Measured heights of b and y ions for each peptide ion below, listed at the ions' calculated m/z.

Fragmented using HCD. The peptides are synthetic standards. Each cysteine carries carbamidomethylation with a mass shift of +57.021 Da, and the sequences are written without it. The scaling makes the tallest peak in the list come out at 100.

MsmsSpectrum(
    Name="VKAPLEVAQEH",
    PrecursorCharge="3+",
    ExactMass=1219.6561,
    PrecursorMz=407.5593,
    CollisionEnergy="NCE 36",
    mzs=[156.077,228.171,285.119,299.208,396.261,413.178,484.215,509.345,583.283,638.387,712.326],
    intensities=[100,11,32,10,6,8,46,5,11,8,4],
    ion=["y1","b2","y2","b3","b4","y3","y4","b5","y5","b6","y6"]
)

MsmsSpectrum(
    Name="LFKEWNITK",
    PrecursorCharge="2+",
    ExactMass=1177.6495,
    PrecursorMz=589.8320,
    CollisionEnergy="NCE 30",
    mzs=[147.113,248.160,261.160,361.245,389.255,459.756,533.290,790.409,818.420,918.504,931.504,1032.551,1065.573],
    intensities=[36,47,24,14,2,16,84,5,16,100,13,6,35],
    ion=["y1","y2","b2","y3","b3","y7^2","y8^2","y6","b6","y7","b7","b8","y8"]
)

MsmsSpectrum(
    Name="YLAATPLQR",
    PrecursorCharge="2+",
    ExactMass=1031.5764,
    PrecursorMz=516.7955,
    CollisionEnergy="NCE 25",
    mzs=[175.119,277.155,303.178,307.685,348.192,419.229,435.264,513.314,520.277,614.362,685.399,756.436,869.520],
    intensities=[1,39,1,2,17,5,2,29,4,25,27,100,6],
    ion=["y1","b2","y2","y5^2","b3","b4","y8^2","y4","b5","y5","y6","y7","y8"]
)

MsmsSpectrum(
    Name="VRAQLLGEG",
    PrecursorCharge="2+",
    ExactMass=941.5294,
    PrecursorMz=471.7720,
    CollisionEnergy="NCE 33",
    mzs=[205.082,228.140,256.177,262.103,284.682,375.187,455.272,568.357,681.441,738.462,867.505],
    intensities=[7,4,4,14,5,4,41,100,86,90,4],
    ion=["y2","b4^2","b2","y3","b5^2","y4","b4","b5","b6","b7","b8"]
)

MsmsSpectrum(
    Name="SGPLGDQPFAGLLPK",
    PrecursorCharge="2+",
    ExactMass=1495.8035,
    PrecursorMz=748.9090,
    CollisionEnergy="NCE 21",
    mzs=[147.113,242.114,244.166,355.198,357.250,412.219,470.334,527.246,527.355,598.392,655.305,676.882,705.393,745.461,752.357,842.513,899.426,1027.484,1085.599,1140.568,1142.620,1253.652,1255.704],
    intensities=[2,20,71,23,28,17,3,25,13,7,40,100,9,3,2,78,5,1,24,17,56,42,4],
    ion=["y1","b3","y2","b4","y3","b5","y4","b6","y5","y6","b7","y13^2","y14^2","y7","b8","y8","b9","b11","y10","b12","y11","b13","y12"]
)

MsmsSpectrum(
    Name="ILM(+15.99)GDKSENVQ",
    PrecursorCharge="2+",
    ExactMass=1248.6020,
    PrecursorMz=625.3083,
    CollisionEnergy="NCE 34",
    mzs=[147.076,227.175,246.145,360.188,374.211,445.718,502.740,546.259,674.354,704.357,761.386,819.384,876.406,890.429,1004.472,1023.441,1103.540,1136.525],
    intensities=[100,35,21,2,13,2,5,5,3,3,1,2,16,6,21,16,6,2],
    ion=["y1","b2","y2","y3","b3","b8^2","b9^2","b5","b6","y6","b7","y7","y8","b8","b9","y9","b10","y10"]
)

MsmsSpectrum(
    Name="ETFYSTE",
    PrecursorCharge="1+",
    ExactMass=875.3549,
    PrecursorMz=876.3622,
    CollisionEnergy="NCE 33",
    mzs=[148.060,231.098,249.108,336.140,378.166,499.203,628.261],
    intensities=[28,100,65,24,74,20,11],
    ion=["y1","b2","y2","y3","b3","y4","b5"]
)

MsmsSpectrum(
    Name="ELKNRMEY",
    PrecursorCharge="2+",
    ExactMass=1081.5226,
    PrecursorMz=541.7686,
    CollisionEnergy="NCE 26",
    mzs=[182.081,243.134,311.124,386.710,420.705,451.232,477.247,598.265,712.308,772.413,840.403,901.456],
    intensities=[41,12,12,12,88,88,100,12,71,12,53,18],
    ion=["y1","b2","y2","b6^2","y6^2","b7^2","y7^2","y4","y5","b6","y6","b7"]
)

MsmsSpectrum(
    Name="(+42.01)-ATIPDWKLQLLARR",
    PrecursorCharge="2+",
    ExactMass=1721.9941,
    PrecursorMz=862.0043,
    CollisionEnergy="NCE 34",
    mzs=[175.119,215.103,328.187,402.257,499.335,515.341,592.375,628.425,698.415,754.957,756.484,805.480,869.568,967.525,997.663,1183.742,1298.769,1395.822,1548.890],
    intensities=[22,22,6,1,4,1,100,2,36,4,2,2,4,1,2,2,1,10,3],
    ion=["y1","b2","b3","y3","y8^2","y4","y9^2","y5","y11^2","y12^2","y6","y13^2","y7","b8","y8","y9","y10","y11","b13"]
)